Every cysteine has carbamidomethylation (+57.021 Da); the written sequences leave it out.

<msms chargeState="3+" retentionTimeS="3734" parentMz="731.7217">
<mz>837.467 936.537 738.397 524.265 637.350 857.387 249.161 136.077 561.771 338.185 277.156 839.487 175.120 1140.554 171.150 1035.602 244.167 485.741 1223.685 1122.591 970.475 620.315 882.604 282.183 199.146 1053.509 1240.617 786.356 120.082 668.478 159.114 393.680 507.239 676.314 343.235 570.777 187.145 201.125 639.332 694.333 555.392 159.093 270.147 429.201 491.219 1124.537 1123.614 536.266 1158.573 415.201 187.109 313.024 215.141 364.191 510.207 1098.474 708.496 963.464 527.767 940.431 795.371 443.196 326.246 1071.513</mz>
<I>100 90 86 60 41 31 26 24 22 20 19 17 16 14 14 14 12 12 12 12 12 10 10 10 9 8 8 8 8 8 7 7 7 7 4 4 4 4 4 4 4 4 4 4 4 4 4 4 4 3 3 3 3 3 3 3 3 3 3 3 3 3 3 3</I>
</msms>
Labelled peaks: 175.120 y1 +R, 338.185 y2 +Y, 524.265 y3 +W, 637.350 y4 +L, 738.397 y5 +T, 837.467 y6 +V, 936.537 y7 +V, 1035.602 y8 +V, 1223.685 y10 +TS, 277.156 b2 +IY, 364.191 b3 +S, 786.356 b6 +FQM[Oxidation], 857.387 b7 +A, 970.475 b8 +L, 1071.513 b9 +T, 507.239 y3-NH3, 620.315 y4-NH3, 1053.509 b9-H2O, 1140.554 b10-H2O, 249.161 a2, 159.114 int. SV-CO, 171.150 int. VV-CO, 187.109 int. SV, 187.145 int. LT-CO, 199.146 int. VV, 201.125 int. VT, 215.141 int. LT, 510.207 int. SFQM[Oxidation], 120.082 F immonium, 136.077 Y immonium, 159.093 W immonium
Match: IYSFQM[Oxidation]ALTSVVVTLWYR
Posterior probability: 99%
Lower-ranked matches: none in contention
PTMs: oxidation on M6
Molecular formula: C104H157N23O27S
Calculated mass: 2192.1340 Da
Error: +4.2 ppm
Explained intensity: 77%
Cleavages seen: 14 of 17
Protein match: Cyclin-dependent kinase 6 (CDK6, Q00534)
Protein positions: 169-186
Residues whose order the peaks leave open: I1-Y2, F4-M6

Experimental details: Sample species: Homo sapiens. Proteins were cut into peptides with trypsin. The fragmentation method was HCD.